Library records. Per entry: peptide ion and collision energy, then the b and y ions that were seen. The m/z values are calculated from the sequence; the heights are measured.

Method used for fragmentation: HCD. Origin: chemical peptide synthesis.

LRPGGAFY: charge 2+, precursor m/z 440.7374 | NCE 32
182.0812 91 [y1]
270.1924 22 [b2]
276.6663 1 [b6++]
329.1496 15 [y2]
350.2005 2 [b7++]
481.2881 15 [b5]
552.3253 100 [b6]
611.2824 5 [y6]
699.3937 58 [b7]
767.3835 3 [y7]

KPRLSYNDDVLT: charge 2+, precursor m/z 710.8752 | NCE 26
120.0655 2 [y1]
233.1496 16 [y2]
487.7563 5 [b8++]
545.2698 54 [b9++]
594.8040 100 [b10++]
651.3461 93 [b11++]
745.4355 1 [b6]
859.4785 2 [b7]
974.5054 3 [b8]
1089.5323 12 [b9]
1188.6007 18 [b10]
1301.6848 1 [b11]

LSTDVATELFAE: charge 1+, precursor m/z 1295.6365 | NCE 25
219.0975 2 [y2]
366.1660 8 [y3]
417.1980 11 [b4]
479.2500 7 [y4]
516.2664 19 [b5]
587.3035 26 [b6]
608.2926 6 [y5]
688.3512 17 [b7]
709.3403 17 [y6]
780.3774 11 [y7]
817.3938 100 [b8]
879.4458 3 [y8]
930.4778 85 [b9]
1077.5463 48 [b10]
1148.5834 25 [b11]

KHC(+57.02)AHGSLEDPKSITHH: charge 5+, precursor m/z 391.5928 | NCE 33
147.0715 3 [y2++]
156.0768 93 [y1]
197.5953 8 [y3++]
260.1186 2 [b7+++]
266.1612 5 [b2]
273.8206 100 [y7+++]
293.1357 14 [y2]
297.6534 4 [y5++]
317.6476 6 [b5++]
346.1583 8 [b6++]
361.7008 16 [y6++]
389.6743 25 [b7++]
394.1833 24 [y3]
410.2272 20 [y7++]
446.2163 13 [b8++]
497.2289 2 [b4]
507.2674 4 [y4]
510.7376 7 [b9++]
532.2620 2 [y9++]
568.2511 11 [b10++]
594.2994 22 [y5]
634.2878 4 [b5]
722.3944 4 [y6]
778.3413 3 [b7]

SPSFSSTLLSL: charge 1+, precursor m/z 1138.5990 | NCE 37
185.0921 100 [b2]
219.1339 11 [y2]
272.1241 59 [b3]
419.1925 86 [b4]
506.2245 47 [b5]
593.2566 7 [b6]
694.3043 6 [b7]
807.3883 4 [b8]

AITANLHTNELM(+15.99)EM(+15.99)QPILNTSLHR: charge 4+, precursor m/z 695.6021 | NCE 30
175.1190 12 [y1]
185.1284 33 [b2]
286.1761 5 [b3]
312.1779 10 [y2]
364.1959 2 [y6++]
420.7379 7 [y7++]
425.2619 5 [y3]
512.2939 12 [y4]
525.8063 40 [y9++]
589.8356 2 [y10++]
613.3416 16 [y5]
663.3533 3 [y11++]
727.3846 42 [y6]
727.8746 5 [y12++]
801.3923 9 [y13++]
832.0774 4 [y21+++]
840.4686 52 [y7]
865.7599 18 [y22+++]
953.5527 13 [y8]
979.4772 2 [y16++]
1030.0010 5 [y17++]
1050.6055 100 [y9]
1065.5323 7 [b10]
1098.5304 8 [y18++]
1178.6641 15 [y10]
1454.7421 2 [y12]

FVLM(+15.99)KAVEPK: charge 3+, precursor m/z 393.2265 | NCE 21
244.1656 16 [y2]
247.1441 12 [b2]
336.2080 1 [y6++]
373.2082 1 [y3]
409.7257 7 [y7++]
466.2677 100 [y8++]
472.2766 3 [y4]
515.8019 29 [y9++]
543.3137 4 [y5]
671.4086 6 [y6]
818.4440 1 [y7]

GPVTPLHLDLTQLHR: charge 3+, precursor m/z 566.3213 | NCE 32
155.0815 80 [b2]
175.1190 17 [y1]
254.1499 17 [b3]
312.1779 9 [y2]
327.6877 3 [y5++]
351.7003 2 [b7++]
355.1976 12 [b4]
384.2298 3 [y6++]
425.2619 10 [y3]
498.2853 3 [y8++]
553.3205 12 [y4]
565.3344 1 [b6]
566.8147 87 [y9++]
623.3568 14 [y10++]
654.3682 19 [y5]
671.8831 100 [y11++]
702.3933 2 [b7]
722.4070 89 [y12++]
767.4523 21 [y6]
771.9412 30 [y13++]
882.4792 46 [y7]
930.5043 3 [b9]
995.5632 39 [y8]
1043.5884 2 [b10]
1132.6222 18 [y9]
1245.7062 4 [y10]
1342.7590 3 [y11]

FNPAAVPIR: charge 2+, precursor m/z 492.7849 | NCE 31
175.1190 11 [y1]
262.1186 28 [b2]
288.2030 1 [y2]
359.1714 1 [b3]
362.2292 100 [y7++]
385.2558 29 [y3]
419.2507 1 [y8++]
484.3242 10 [y4]
555.3613 41 [y5]
626.3984 26 [y6]
723.4512 82 [y7]

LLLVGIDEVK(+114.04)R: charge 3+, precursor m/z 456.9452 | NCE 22
175.1190 4 [y1]
227.1754 42 [b2]
258.6663 1 [y3++]
323.1876 1 [y4++]
340.2595 10 [b3]
380.7010 6 [y5++]
417.2568 11 [y2]
437.2431 5 [y6++]
439.3279 3 [b4]
465.7538 26 [y7++]
496.3493 4 [b5]
515.2880 37 [y8++]
516.3253 8 [y3]
571.8300 100 [y9++]
609.4334 2 [b6]
628.3721 19 [y10++]
645.3679 8 [y4]
724.4603 2 [b7]
760.3948 24 [y5]
853.5029 2 [b8]
873.4789 3 [y6]
930.5003 25 [y7]
1029.5687 2 [y8]

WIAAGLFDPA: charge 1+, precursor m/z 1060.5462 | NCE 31
187.1077 100 [y2]
300.1707 65 [b2]
302.1347 35 [y3]
371.2078 74 [b3]
442.2449 13 [b4]
499.2664 71 [b5]
612.3504 45 [b6]
690.3457 5 [y7]
759.4188 18 [b7]
761.3828 10 [y8]
874.4457 21 [b8]

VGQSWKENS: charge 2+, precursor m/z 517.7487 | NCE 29
106.0499 43 [y1]
157.0972 36 [b2]
285.1557 49 [b3]
372.1878 22 [b4]
477.2303 92 [y4]
663.3097 98 [y5]
750.3417 100 [y6]
815.4046 45 [b7]
929.4476 27 [b8]

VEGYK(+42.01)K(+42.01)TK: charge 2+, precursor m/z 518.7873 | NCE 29
147.1128 4 [y1]
229.1183 35 [b2]
248.1605 6 [y2]
286.1397 6 [b3]
294.6894 1 [y4++]
376.2211 4 [y5++]
404.7318 8 [y6++]
418.2660 17 [y3]
469.2531 4 [y7++]
588.3715 18 [y4]
751.4349 6 [y5]
808.4564 100 [y6]
937.4989 23 [y7]

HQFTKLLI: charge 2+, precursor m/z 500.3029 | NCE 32
132.1019 30 [y1]
245.1860 67 [y2]
266.1248 100 [b2]
321.6715 9 [b5++]
378.2136 77 [b6++]
413.1932 25 [b3]
434.7556 77 [b7++]
486.3650 9 [y4]
514.2408 33 [b4]
587.4127 6 [y5]
642.3358 66 [b5]
734.4811 17 [y6]
755.4199 50 [b6]
862.5397 9 [y7]
868.5040 12 [b7]